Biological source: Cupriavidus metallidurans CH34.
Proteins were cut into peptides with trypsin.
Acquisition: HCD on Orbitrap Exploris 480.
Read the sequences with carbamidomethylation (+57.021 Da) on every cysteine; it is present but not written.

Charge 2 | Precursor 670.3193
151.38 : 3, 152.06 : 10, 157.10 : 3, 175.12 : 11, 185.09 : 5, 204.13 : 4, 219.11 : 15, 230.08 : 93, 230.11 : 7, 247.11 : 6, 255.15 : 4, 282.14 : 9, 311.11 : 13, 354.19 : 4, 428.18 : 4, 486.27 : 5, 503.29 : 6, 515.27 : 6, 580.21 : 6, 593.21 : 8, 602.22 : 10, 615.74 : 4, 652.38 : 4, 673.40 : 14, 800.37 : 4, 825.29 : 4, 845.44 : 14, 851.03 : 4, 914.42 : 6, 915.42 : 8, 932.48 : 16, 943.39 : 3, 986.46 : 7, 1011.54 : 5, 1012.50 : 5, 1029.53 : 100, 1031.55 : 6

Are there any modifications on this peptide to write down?
Yes. The peptide carries the following: oxidation on M2.

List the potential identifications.
* YM[Oxidation]PSGDAVTNIR (prob. 99%)

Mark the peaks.
157.10 = internal PS-CO; 175.12 = y1; 185.09 = internal PS; 247.11 = b2-CH4SO; 311.11 = b2; 428.18 = internal PSGDA; 503.29 = y4; 515.27 = y10^2; 673.40 = y6; 845.44 = y8; 932.48 = y9; 1012.50 = y10-NH3; 1029.53 = y10

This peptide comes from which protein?
Single-stranded DNA-binding protein (ssb1, Q1LRM5), residues 21 to 32.